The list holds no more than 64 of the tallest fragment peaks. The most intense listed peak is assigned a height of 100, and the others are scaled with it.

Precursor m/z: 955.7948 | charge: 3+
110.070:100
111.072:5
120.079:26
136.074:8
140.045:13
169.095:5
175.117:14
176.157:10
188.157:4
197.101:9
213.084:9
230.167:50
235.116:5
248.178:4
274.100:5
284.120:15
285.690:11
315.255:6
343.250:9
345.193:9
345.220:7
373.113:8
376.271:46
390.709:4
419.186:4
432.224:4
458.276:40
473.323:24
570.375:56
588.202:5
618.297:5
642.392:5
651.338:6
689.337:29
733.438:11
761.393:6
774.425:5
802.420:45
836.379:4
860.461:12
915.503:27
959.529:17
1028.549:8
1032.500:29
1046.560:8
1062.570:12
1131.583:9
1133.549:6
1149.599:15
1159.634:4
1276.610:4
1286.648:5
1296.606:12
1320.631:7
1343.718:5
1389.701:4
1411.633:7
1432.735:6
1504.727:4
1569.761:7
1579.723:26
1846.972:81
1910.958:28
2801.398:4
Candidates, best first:
  [TMT6plex]-DSWAILFSHPADYTPVC[Carbamidomethyl]TTELGR (confidence 0.90)
Monoisotopic mass: 2864.4006 Da
Precursor error: -13.3 ppm
Cleavages seen: 16 of 22
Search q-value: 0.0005
From protein: Thioredoxin domain-containing protein (NEMVEDRAFT_v1g234225, A7RMT9)
Taxon: Nematostella vectensis
Neutral mass: 2864.363 Da
Stretches of unproven order: P10-A11, P15-V16, C17-E20, L21-G22
Peak annotations:
ion	m/z
y1	175.117
y3	345.220
y7	836.379
y9	1032.500
y10	1133.549
y11	1296.606
y12	1411.633
y14	1579.723
b1	345.193
b2	432.224
b3	618.297
b4	689.337
b5	802.420
b6	915.503
b7	1062.570
b8	1149.599
b9	1286.648
b12	1569.761
b8-H2O	1131.583
a5	774.425
internal-PA	169.095
internal-HP	235.116
internal-PAD	284.120
H immonium	110.070
F immonium	120.079
Y immonium	136.074
whole tag	230.167
H immonium iso1	111.072

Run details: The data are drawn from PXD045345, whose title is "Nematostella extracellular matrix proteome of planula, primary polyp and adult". The biological source of the sample is Nematostella vectensis. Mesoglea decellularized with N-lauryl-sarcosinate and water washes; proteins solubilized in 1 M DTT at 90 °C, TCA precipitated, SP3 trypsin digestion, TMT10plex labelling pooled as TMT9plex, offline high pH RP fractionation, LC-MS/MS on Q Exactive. The sample: material: decellularized mesoglea (extracellular matrix). Digestion enzyme: trypsin. Note that the instrument was Q Exactive.